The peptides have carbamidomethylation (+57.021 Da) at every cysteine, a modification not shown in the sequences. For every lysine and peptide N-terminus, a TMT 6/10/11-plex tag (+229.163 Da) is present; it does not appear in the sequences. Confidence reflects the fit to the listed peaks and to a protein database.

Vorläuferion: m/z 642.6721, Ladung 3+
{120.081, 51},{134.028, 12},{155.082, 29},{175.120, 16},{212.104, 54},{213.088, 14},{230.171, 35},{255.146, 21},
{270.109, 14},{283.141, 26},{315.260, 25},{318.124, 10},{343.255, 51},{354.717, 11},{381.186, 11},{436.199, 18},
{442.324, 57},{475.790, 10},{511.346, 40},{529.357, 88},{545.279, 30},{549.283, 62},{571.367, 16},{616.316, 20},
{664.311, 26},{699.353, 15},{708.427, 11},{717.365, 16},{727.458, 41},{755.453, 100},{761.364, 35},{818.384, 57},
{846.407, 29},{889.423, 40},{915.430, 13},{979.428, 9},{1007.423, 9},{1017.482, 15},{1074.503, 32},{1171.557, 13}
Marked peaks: 155.082 is internal-PG, 175.120 is y1, 212.104 is internal-PGG, 213.088 is internal-PN[Deamidated], 230.171 is whole tag, 270.109 is internal-GPN[Deamidated], 283.141 is internal-PGGA, 315.260 is a1, 318.124 is y2-NH3, 343.255 is b1, 381.186 is y6^2, 436.199 is y3, 442.324 is b2, 511.346 is b3-H2O, 529.357 is b3, 549.283 is y4, 664.311 is y5, 727.458 is a5, 755.453 is b5, 761.364 is y6, 818.384 is y7, 889.423 is y8, 1017.482 is y10, 1074.503 is y11, 1171.557 is y12
ID: IVSPEPGGAAGPN[Deamidated]LTCR, 0.99
Molecular formula: C79[13C]4H137N22[15N]O27S
Monoisotopic mass: 1924.9880 Da
Matched intensity: 77%
Backbone bonds with an ion: 13 of 16
Protein's organism: Mus musculus

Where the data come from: In terms of species, the sample is from Mus musculus. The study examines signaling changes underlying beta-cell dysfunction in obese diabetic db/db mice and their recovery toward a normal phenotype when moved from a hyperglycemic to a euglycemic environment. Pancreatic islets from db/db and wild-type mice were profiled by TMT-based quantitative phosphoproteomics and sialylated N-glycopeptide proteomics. Sample details: strain: C57BL/6J; material: pancreatic islets.